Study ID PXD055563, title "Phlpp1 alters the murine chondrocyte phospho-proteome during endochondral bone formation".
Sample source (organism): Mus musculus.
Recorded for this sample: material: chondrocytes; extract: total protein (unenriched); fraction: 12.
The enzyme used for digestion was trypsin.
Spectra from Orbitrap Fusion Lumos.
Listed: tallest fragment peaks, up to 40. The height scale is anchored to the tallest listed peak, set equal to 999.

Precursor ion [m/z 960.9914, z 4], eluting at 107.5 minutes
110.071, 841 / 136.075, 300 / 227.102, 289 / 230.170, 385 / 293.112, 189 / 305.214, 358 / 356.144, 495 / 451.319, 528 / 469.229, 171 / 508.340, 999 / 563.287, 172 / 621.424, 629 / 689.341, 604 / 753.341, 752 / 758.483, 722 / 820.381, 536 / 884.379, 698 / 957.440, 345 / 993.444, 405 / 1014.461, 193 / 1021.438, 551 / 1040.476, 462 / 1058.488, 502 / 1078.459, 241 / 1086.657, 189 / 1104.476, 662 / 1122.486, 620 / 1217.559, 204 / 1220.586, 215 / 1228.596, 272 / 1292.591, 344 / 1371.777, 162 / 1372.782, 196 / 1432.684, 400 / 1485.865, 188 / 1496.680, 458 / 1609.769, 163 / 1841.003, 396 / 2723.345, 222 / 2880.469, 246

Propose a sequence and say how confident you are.
[TMTpro]-M[Oxidation]GEDMHTIGFGIYEVPEELTGQTNIHLGK[TMTpro] (95%)

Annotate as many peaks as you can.
508.340 -> y2, 110.071 -> imm(H), 753.341 -> b4, 758.483 -> y4, 884.379 -> b5, 1104.476 -> b7-H2O, 621.424 -> y3, 1122.486 -> b7, 689.341 -> b4-CH4SO, 1021.438 -> b6, 820.381 -> b5-CH4SO, 451.319 -> y1, 1058.488 -> b7-CH4SO, 356.144 -> int. PEE, 1496.680 -> b11, 993.444 -> a6, 1432.684 -> b11-CH4SO, 1841.003 -> y14, 305.214 -> whole tag, 957.440 -> b6-CH4SO, 1292.591 -> b9, 136.075 -> imm(Y), 227.102 -> int. PE, 1228.596 -> b9-CH4SO, 1217.559 -> b8-H2O, 1372.782 -> y10, 1086.657 -> y7, 293.112 -> int. YE, 1485.865 -> y11, 469.229 -> int. PEEL, 1609.769 -> b12

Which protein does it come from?
Calpain-2 catalytic subunit (Capn2, O08529), residues 422 to 450 (shared; other genes: 1).

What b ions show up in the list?
b4, b5, b6, b7, b9, b11 and b12.

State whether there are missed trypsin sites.
Count: 0.